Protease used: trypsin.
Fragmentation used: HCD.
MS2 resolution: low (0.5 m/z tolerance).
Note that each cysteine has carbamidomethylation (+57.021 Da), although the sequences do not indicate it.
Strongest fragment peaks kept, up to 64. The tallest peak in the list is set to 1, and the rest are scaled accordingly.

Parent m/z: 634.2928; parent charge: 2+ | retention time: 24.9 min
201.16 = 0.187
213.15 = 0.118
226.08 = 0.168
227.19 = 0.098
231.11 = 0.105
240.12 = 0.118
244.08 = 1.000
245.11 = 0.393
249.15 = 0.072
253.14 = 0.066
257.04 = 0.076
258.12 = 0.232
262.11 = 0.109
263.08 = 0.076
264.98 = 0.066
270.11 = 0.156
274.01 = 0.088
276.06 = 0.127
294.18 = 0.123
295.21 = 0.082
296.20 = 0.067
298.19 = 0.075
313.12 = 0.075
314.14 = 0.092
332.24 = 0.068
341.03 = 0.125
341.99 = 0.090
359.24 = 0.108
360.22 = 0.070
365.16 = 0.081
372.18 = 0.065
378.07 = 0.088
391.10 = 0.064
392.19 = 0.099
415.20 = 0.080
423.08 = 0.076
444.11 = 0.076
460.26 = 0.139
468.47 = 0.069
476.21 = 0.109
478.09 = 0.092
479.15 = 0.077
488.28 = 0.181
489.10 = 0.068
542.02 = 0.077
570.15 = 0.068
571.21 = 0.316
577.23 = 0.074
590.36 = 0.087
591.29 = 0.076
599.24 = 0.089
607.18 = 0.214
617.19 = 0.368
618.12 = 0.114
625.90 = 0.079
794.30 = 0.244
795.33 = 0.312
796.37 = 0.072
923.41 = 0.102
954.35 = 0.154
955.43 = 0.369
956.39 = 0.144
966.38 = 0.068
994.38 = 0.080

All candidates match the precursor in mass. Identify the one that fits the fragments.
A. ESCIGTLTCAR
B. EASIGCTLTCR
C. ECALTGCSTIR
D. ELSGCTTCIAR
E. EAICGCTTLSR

EAICGCTTLSR (E).

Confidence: 99%
Identified fragments:
- y2, 262.11
- y4, 476.21
- y5, 577.23
- y7, 794.30
- y8, 954.35
- b2, 201.16
- b3, 314.14
- y2-H2O, 244.08